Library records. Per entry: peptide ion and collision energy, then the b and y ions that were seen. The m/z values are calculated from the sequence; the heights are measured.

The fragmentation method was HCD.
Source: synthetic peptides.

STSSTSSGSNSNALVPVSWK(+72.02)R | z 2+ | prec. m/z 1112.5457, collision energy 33
175.119 10% [y1]; 375.235 2% [y2]; 561.314 3% [y3]; 648.346 11% [y4]; 844.468 100% [y6]
943.536 14% [y7]; 1056.620 8% [y8]; 1127.657 3% [y9]; 1168.471 2% [b13]; 1241.700 4% [y10]
1328.732 4% [y11]; 1442.775 5% [y12]; 1529.807 2% [y13]; 1586.828 6% [y14]; 1673.861 4% [y15]
1760.893 3% [y16]

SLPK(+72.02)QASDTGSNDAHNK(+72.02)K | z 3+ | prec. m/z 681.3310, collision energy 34
147.113 48% [y1]; 201.123 36% [b2]; 298.176 100% [b3]; 299.669 25% [y4^2]; 335.188 15% [y5^2]
347.229 32% [y2]; 461.272 41% [y3]; 493.239 22% [y8^2]; 521.749 15% [y9^2]; 572.273 30% [y10^2]
572.778 18% [b11^2]; 598.331 33% [y4]; 669.368 49% [y5]; 708.821 38% [y13^2]; 784.395 31% [y6]
898.438 27% [y7]; 921.435 48% [y16^2]; 985.470 29% [y8]; 1042.491 32% [y9]; 1143.539 24% [y10]
1258.566 15% [y11]; 1258.591 15% [b12]; 1345.598 32% [y12]; 1416.635 22% [y13]

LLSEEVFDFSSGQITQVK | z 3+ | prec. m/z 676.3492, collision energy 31
147.113 21% [y1]; 227.175 14% [b2]; 246.181 12% [y2]; 314.207 1% [b3]; 358.719 4% [y6^2]
374.240 22% [y3]; 430.745 3% [y8^2]; 475.287 48% [y4]; 572.293 14% [b5]; 588.372 100% [y5]
671.361 26% [b6]; 716.430 11% [y6]; 773.452 23% [y7]; 818.429 3% [b7]; 860.484 39% [y8]
933.456 27% [b8]; 947.516 44% [y9]; 1080.525 7% [b9]; 1094.584 7% [y10]; 1209.611 19% [y11]
1356.679 2% [y12]

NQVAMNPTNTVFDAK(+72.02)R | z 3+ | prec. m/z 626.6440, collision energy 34
175.119 72% [y1]; 243.109 48% [b2]; 342.177 28% [b3]; 375.235 6% [y2]; 413.214 14% [b4]
446.272 36% [y3]; 544.255 5% [b5]; 561.299 23% [y4]; 658.298 10% [b6]; 708.367 100% [y5]
807.436 25% [y6]; 908.484 20% [y7]; 1022.527 30% [y8]; 1220.627 6% [y10]

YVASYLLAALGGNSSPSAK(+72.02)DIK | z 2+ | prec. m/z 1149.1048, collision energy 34
147.113 18% [y1]; 260.197 22% [y2]; 263.139 37% [b2]; 334.176 22% [b3]; 375.224 19% [y3]
421.208 6% [b4]; 575.340 45% [y4]; 646.377 16% [y5]; 697.356 7% [b6]; 733.409 4% [y6]
830.462 100% [y7]; 917.494 17% [y8]; 1004.526 15% [y9]; 1118.569 6% [y10]; 1175.590 19% [y11]
1232.612 49% [y12]; 1345.696 24% [y13]; 1416.733 16% [y14]; 1487.770 14% [y15]; 1600.854 7% [y16]

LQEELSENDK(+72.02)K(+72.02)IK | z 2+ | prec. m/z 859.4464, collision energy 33
147.113 22% [y1]; 242.150 89% [b2]; 260.197 18% [y2]; 371.193 24% [b3]; 460.313 26% [y3]
500.235 21% [b4]; 613.319 4% [b5]; 660.429 25% [y4]; 775.456 12% [y5]; 889.499 28% [y6]
1018.542 34% [y7]; 1105.573 100% [y8]; 1218.658 39% [y9]; 1347.700 31% [y10]; 1476.743 65% [y11]

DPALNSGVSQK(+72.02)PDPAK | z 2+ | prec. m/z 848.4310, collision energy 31
147.113 7% [y1]; 213.087 28% [b2]; 218.150 1% [y2]; 284.124 100% [b3]; 315.203 35% [y3]
397.208 32% [b4]; 430.230 3% [y4]; 511.251 12% [b5]; 527.282 51% [y5]; 598.283 8% [b6]
650.331 3% [y12^2]; 655.305 2% [b7]; 691.333 1% [b13^2]; 727.398 11% [y6]; 754.373 4% [b8]
790.918 1% [y15^2]; 841.405 5% [b9]; 855.457 1% [y7]; 942.489 24% [y8]; 969.464 2% [b10]
1041.557 4% [y9]; 1098.579 15% [y10]; 1169.580 3% [b11]; 1185.611 26% [y11]; 1299.654 37% [y12]
1381.659 1% [b13]; 1412.738 10% [y13]; 1483.775 1% [y14]

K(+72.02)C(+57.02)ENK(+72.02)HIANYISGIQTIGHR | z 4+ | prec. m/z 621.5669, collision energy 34
175.119 44% [y1]; 185.103 3% [y3^2]; 241.645 4% [y4^2]; 292.169 4% [y5^2]; 312.178 11% [y2]
356.198 4% [y6^2]; 361.154 3% [b2]; 369.199 65% [y3]; 441.251 5% [y8^2]; 482.283 47% [y4]
484.767 5% [y9^2]; 553.931 4% [b13^3]; 583.331 100% [y5]; 620.293 2% [b9^2]; 711.390 91% [y6]
824.474 8% [y7]; 830.393 4% [b13^2]; 840.452 7% [y15^2]; 881.495 20% [y8]; 968.527 54% [y9]
1081.611 5% [y10]

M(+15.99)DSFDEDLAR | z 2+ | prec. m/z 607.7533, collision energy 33
175.119 42% [y1]; 246.156 18% [y2]; 263.070 78% [b2]; 350.102 20% [b3]; 359.240 45% [y3]
474.267 33% [y4]; 603.310 62% [y5]; 612.197 3% [b5]; 718.337 98% [y6]; 865.405 84% [y7]
952.437 100% [y8]; 1067.464 37% [y9]

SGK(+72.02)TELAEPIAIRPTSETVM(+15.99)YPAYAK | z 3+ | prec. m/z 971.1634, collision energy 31
145.061 5% [b2]; 147.113 8% [y1]; 173.092 2% [b3^2]; 218.150 7% [y2]; 345.177 100% [b3]
381.213 21% [y3]; 446.225 40% [b4]; 452.250 13% [y4]; 549.303 61% [y5]; 575.267 20% [b5]
688.351 22% [b6]; 712.366 9% [y6]; 737.350 1% [y13^2]; 759.388 10% [b7]; 768.425 1% [b14^2]
815.401 12% [y14^2]; 859.402 5% [y7]; 907.461 12% [y16^2]; 964.003 1% [y17^2]; 1012.530 65% [y18^2]
1059.518 2% [y9]; 1077.051 41% [y19^2]; 1112.570 52% [y20^2]; 1169.112 26% [y21^2]; 1169.605 35% [b11]
1233.633 28% [y22^2]; 1266.139 4% [b23^2]; 1284.157 30% [y23^2]; 1384.215 1% [y24^2]; 1629.794 1% [y14]
1742.878 1% [y15]